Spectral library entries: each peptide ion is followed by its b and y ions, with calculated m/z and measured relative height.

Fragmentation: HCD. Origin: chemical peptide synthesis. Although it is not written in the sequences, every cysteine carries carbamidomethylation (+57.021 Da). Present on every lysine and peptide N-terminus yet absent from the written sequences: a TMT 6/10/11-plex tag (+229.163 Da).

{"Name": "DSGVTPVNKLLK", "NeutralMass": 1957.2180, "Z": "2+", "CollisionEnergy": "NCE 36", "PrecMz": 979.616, "MZ": [345.197, 376.276, 489.251, 489.360, 588.319, 602.444, 635.437, 678.898, 689.367, 735.440, 791.982, 807.521, 959.702, 1269.866, 1469.873], "ab": [43, 100, 22, 15, 48, 24, 45, 21, 51, 18, 26, 23, 16, 54, 16], "label": ["b1", "y1", "b3", "y2", "b4", "y3", "y7^2", "b9^2", "b5", "b10^2", "b11^2", "y11^2", "y4", "y7", "b10"]}

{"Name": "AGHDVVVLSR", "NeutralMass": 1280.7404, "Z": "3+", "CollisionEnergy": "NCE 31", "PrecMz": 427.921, "MZ": [175.119, 248.147, 262.151, 301.207, 305.661, 355.195, 358.229, 375.235, 404.729, 454.264, 474.303, 495.288, 573.372, 610.315, 672.440, 709.383, 787.467], "ab": [5, 24, 3, 1, 100, 30, 8, 13, 8, 1, 33, 6, 34, 11, 9, 3, 5], "label": ["y1", "b3^2", "y2", "b1", "b4^2", "b5^2", "b2", "y3", "b6^2", "b7^2", "y4", "b3", "y5", "b4", "y6", "b5", "y7"]}

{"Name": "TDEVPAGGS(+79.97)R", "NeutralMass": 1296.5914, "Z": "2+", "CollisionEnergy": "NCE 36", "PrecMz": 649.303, "MZ": [175.119, 331.218, 446.245, 575.287, 674.356, 771.409, 842.446, 899.467, 956.489], "ab": [27, 14, 61, 100, 82, 5, 16, 8, 2], "label": ["y1", "b1", "b2", "b3", "b4", "b5", "b6", "b7", "b8"]}

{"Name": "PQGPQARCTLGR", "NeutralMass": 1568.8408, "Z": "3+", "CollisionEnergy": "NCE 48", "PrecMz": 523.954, "MZ": [175.119, 232.140, 345.224, 381.706, 417.224, 446.272, 455.282, 482.780, 512.303, 529.780, 558.291, 606.303, 609.356, 613.319, 622.320, 669.861, 737.414, 808.451], "ab": [84, 20, 15, 2, 4, 20, 49, 7, 100, 4, 12, 31, 2, 7, 7, 3, 13, 7], "label": ["y1", "y2", "y3", "y6^2", "y7^2", "y4", "b2", "b7^2", "b3", "y9^2", "y10^2", "y5", "b4", "b9^2", "y11^2", "b10^2", "b5", "b6"]}

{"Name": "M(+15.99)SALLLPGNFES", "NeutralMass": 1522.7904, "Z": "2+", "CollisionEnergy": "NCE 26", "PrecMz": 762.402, "MZ": [235.092, 382.161, 535.275, 648.359, 650.278, 761.443, 763.362, 874.527, 1028.601, 1142.644, 1289.713], "ab": [1, 1, 2, 9, 58, 40, 9, 100, 2, 5, 2], "label": ["y2", "y3", "b3", "b4", "y6", "b5", "y7", "b6", "b8", "b9", "b10"]}

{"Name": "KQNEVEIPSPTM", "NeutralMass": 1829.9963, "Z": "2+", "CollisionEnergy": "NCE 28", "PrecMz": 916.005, "MZ": [251.106, 348.159, 435.191, 532.244, 587.428, 593.845, 645.328, 650.387, 698.914, 715.487, 742.430, 790.956, 829.530, 841.480, 958.572, 1057.641, 1186.683, 1299.767, 1483.852], "ab": [5, 73, 8, 65, 3, 65, 7, 100, 12, 2, 40, 1, 1, 11, 4, 7, 29, 61, 7], "label": ["y2", "y3", "y4", "y5", "b1", "b6^2", "y6", "b7^2", "b8^2", "b2", "b9^2", "b10^2", "b3", "b11^2", "b4", "b5", "b6", "b7", "b9"]}

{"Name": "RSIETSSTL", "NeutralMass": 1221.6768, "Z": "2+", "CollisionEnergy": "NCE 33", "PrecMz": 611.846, "MZ": [132.102, 233.150, 320.182, 358.219, 386.271, 407.214, 408.742, 452.258, 473.303, 495.775, 508.261, 546.298, 586.387, 715.430, 816.478, 903.510, 990.542, 1091.589], "ab": [14, 45, 5, 26, 4, 2, 9, 23, 3, 56, 2, 100, 3, 9, 5, 11, 18, 7], "label": ["y1", "y2", "y3", "b4^2", "b1", "y4", "b5^2", "b6^2", "b2", "b7^2", "y5", "b8^2", "b3", "b4", "b5", "b6", "b7", "b8"]}

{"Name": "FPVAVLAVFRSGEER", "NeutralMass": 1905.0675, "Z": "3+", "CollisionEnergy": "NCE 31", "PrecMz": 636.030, "MZ": [175.119, 304.162, 377.239, 440.717, 474.291, 490.226, 525.770, 573.360, 577.258, 631.846, 644.397, 665.416, 667.365, 716.899, 743.465, 765.425, 801.964, 856.549, 866.485, 880.427, 927.586], "ab": [30, 81, 37, 1, 1, 2, 1, 5, 9, 1, 17, 8, 3, 2, 23, 74, 100, 5, 35, 1, 6], "label": ["y1", "y2", "b1", "y7^2", "b2", "y4", "y9^2", "b3", "y5", "y11^2", "b4", "b10^2", "y12^2", "y13^2", "b5", "y14^2", "b13^2", "b6", "b14^2", "y7", "b7"]}